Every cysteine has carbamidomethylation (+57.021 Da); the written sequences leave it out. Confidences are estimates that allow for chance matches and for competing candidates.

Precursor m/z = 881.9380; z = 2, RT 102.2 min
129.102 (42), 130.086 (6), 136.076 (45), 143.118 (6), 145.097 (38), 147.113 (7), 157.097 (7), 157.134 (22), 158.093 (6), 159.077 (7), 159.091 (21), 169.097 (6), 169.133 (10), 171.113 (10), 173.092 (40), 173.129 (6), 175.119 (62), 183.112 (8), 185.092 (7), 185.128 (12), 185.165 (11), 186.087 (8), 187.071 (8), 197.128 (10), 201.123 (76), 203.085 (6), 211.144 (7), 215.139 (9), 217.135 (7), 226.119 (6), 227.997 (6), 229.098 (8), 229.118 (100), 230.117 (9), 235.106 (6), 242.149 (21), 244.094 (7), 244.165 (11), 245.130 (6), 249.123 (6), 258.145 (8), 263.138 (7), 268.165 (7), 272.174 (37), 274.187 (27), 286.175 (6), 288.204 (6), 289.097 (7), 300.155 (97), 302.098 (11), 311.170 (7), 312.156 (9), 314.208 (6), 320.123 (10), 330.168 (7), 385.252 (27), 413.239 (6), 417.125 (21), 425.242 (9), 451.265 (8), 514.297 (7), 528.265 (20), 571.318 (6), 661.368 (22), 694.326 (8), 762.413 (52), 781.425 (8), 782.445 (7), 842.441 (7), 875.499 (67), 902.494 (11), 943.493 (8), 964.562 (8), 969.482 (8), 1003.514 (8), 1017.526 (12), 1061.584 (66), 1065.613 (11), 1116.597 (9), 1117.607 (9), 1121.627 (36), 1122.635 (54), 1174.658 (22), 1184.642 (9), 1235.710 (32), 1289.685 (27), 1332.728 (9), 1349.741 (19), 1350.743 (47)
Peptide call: TADGEDLWLTFELPR (99%)
Modified residues: none | Calculated mass: 1761.8574 Da | Precursor mass error: +2.3 ppm | Bond coverage: 11 of 14 | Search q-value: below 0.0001 | From protein: tRNA pseudouridine synthase D (truD, Q1D1X5) | Residues: 315-329 | Taxon: Myxococcus xanthus | Measured neutral mass: 1761.861 Da
Labelled peaks:
mz,ion
145.097,a2
158.093,y1-NH3
159.091,immonium W
173.092,b2
175.119,y1
244.094,internal ADG
272.174,y2
302.098,internal DGE
385.252,y3
417.125,internal DGED
514.297,y4
661.368,y5
762.413,y6
875.499,y7
1061.584,y8
1174.658,y9
1289.685,y10

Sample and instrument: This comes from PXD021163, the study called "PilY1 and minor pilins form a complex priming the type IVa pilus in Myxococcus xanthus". Origin (species): Myxococcus xanthus DK 1622. Experimental condition: strain: DK1622 derivative. Proteins were subjected to digestion with trypsin. Mass spectrometer: Q Exactive.